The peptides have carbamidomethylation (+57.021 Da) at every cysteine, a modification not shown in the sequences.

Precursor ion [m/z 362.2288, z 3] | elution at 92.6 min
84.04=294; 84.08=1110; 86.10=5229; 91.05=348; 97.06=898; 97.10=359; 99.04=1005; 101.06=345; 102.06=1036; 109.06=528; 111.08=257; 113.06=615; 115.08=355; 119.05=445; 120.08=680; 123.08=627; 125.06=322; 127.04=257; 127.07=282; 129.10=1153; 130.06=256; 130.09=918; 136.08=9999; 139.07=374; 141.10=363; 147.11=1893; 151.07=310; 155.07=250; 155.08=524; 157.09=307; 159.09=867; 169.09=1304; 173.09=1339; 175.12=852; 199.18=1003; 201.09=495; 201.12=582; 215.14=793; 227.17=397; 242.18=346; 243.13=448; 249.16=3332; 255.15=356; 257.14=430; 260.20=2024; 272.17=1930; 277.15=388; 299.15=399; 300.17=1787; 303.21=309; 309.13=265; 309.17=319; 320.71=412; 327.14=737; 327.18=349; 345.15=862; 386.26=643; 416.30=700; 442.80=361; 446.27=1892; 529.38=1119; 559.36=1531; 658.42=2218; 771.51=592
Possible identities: {"AELLEIIKR": "99%"}
PTMs: none
Mass error: -0.6 ppm
Share of listed intensity explained: 27%
Bond coverage: 7 of 8
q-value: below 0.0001
Identified fragments: y1 (175.12), y2 (303.21), y3 (416.30), y4 (529.38), y5 (658.42), y6 (771.51), y6²⁺ (386.26), y7²⁺ (442.80), b2 (201.09), y5-H2O²⁺ (320.71), a2 (173.09), E-H2O immonium (84.04), K-NH3 immonium (84.08), L/I immonium (86.10), E immonium (102.06)

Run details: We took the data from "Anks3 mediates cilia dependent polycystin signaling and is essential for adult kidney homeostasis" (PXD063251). The biological source of the sample is Mus musculus. Anti-Anks3 immunoprecipitation with Protein G magnetic beads; SDS-PAGE, 75 kDa band excised, in-gel reduction, alkylation and trypsin digestion; nanoACQUITY C18 nanoLC, Orbitrap HCD MS/MS, label-free quantitation, triplicate injections. The sample: strain: Pkd1 flox/flox; Pax8rtTA; TetOCre; material: primary kidney cell culture; extract: anti-Anks3 immunoprecipitate, 75 kDa gel band. Protease used: trypsin. Instrument = Q Exactive Plus.